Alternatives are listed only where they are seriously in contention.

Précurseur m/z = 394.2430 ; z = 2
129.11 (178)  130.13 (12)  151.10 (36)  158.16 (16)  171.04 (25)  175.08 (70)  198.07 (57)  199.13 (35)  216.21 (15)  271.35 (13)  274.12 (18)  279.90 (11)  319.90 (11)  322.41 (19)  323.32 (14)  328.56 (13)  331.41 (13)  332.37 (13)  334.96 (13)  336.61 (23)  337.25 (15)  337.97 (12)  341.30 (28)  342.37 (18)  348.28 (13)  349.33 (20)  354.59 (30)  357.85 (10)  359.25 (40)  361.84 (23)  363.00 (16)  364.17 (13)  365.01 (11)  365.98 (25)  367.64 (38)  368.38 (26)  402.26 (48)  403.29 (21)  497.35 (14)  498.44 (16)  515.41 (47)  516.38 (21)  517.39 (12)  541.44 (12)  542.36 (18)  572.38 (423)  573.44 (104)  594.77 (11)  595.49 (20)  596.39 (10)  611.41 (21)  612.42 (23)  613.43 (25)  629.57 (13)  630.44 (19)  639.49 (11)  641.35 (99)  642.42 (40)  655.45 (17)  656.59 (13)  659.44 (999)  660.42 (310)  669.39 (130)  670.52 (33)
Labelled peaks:
mz,ion
175.08,y1
402.26,y3
515.41,y4
572.38,y5
659.44,y6
613.43,b6
641.35,y6-H2O
198.07,b2-H2O
368.38,b4-H2O
595.49,b6-H2O
516.38,y4 isotope
573.44,y5 isotope
660.42,y6 isotope
Interpretation: KSGIQVR 0.99
Elemental formula: C33H62N12O10; Mass error: +0.3 ppm; Matched intensity: 65%; Bond coverage: 5 of 6; Protein: Serine protease 1 (PRSS1, P00760); Location: 66-72; Cleavage: one end was not made by the enzyme; Order not shown by the fragments: Q5-V6

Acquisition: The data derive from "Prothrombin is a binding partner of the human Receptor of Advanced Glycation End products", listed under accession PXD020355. Sample source (organism): Homo sapiens. Conditions of this sample: material: plasma; extract: pull-down eluate, SDS-PAGE gel band, trypsin and chymotrypsin in-gel digest; fraction: gel spot 35. Proteolysis: chymotrypsin. Tandem mass spectra were obtained on LTQ Orbitrap by means of CID fragmentation. Fragments were measured at unit resolution, so match them within 0.5 m/z.